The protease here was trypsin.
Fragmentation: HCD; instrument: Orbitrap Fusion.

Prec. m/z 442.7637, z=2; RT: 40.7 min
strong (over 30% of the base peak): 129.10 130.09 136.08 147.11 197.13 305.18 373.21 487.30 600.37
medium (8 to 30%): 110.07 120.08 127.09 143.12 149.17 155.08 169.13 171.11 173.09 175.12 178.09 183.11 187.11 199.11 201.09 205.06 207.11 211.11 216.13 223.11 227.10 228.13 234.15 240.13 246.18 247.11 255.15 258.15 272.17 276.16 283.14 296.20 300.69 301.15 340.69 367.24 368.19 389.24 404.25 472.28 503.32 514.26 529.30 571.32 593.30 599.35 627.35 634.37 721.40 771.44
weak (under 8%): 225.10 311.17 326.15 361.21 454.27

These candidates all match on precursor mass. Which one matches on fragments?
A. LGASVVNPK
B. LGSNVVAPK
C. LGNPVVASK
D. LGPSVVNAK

C

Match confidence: secure
Assignments:
* 147.11 = y1
* 129.10 = y1-H2O
* 130.09 = y1-NH3
* 305.18 = y3
* 600.37 = y6
* 404.25 = y4
* 258.15 = VAS internal
* 171.11 = b2
* 234.15 = y2
* 296.20 = PVV internal
* 367.24 = PVVA internal
* 300.69 = y6++
* 216.13 = y2-H2O
* 143.12 = a2
* 503.32 = y5
* 771.44 = y8
* 240.13 = VAS-H2O internal
* 368.19 = GNPV internal
* 311.17 = NPV internal
* 454.27 = PVVAS internal